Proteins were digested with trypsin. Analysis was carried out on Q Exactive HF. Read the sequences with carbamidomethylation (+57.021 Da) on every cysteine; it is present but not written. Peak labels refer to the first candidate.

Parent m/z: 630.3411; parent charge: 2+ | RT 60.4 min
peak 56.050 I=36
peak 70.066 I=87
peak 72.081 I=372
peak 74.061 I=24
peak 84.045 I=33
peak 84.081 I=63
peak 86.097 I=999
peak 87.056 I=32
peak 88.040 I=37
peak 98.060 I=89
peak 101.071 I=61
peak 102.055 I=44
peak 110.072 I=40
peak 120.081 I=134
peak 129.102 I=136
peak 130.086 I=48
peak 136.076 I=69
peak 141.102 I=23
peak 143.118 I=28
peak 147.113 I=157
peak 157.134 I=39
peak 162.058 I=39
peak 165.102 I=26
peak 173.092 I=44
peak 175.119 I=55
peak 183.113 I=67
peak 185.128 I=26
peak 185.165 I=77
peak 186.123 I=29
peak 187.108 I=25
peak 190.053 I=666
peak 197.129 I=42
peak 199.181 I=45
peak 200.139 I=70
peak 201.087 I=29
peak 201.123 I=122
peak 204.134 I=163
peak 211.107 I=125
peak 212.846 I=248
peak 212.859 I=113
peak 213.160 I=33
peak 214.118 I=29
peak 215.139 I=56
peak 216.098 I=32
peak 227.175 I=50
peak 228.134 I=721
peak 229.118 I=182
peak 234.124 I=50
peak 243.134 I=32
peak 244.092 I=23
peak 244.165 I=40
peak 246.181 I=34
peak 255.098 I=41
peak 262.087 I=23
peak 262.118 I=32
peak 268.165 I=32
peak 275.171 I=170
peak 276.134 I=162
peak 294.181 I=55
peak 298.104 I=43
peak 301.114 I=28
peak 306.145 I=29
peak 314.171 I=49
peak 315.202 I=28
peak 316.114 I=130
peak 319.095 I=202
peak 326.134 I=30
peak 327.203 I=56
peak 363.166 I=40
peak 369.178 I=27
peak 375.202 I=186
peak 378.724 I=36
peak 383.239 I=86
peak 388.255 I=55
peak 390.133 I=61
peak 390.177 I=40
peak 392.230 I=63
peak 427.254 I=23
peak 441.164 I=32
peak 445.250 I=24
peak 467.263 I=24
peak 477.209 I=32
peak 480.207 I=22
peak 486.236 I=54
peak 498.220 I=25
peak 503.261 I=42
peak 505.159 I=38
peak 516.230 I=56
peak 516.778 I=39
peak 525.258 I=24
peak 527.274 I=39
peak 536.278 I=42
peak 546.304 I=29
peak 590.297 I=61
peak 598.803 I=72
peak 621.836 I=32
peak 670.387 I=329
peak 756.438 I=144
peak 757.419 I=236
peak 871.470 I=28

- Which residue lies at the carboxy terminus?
  Residue: lysine (K).

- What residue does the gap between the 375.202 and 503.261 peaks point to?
  The gap comes to 128.059. The residue that fits is glutamine (Q), residue mass 128.059.

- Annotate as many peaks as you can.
  70.066: imm(P)
84.045: imm(Q-NH3)
84.081: imm(K-NH3)
86.097: imm(L/I)
87.056: imm(N)
101.071: imm(Q)
120.081: imm(F)
129.102: y1-H2O
130.086: y1-NH3
147.113: y1
157.134: int(IA-CO)
185.128: int(IA)
186.123: y2-H2O
187.108: y2-NH3
200.139: a2
204.134: y2
211.107: b2-NH3
216.098: int(QS)
228.134: b2
234.124: int(NF-CO)
262.118: int(NF)
275.171: y3
276.134: int(FQ)
363.166: int(FQS)
375.202: b3
388.255: y4
390.177: int(NFQ)
467.263: int(PGQIA)
477.209: int(NFQS)
486.236: b4-NH3
503.261: b4
516.778: y10^2
590.297: b5
670.387: y7
757.419: y8

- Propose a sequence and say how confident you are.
  INFQSPGQIAGK, 99%

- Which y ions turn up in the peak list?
  y1, y2, y3, y4, y7, y8 and y10.

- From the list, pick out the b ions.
  b2, b3, b4 and b5.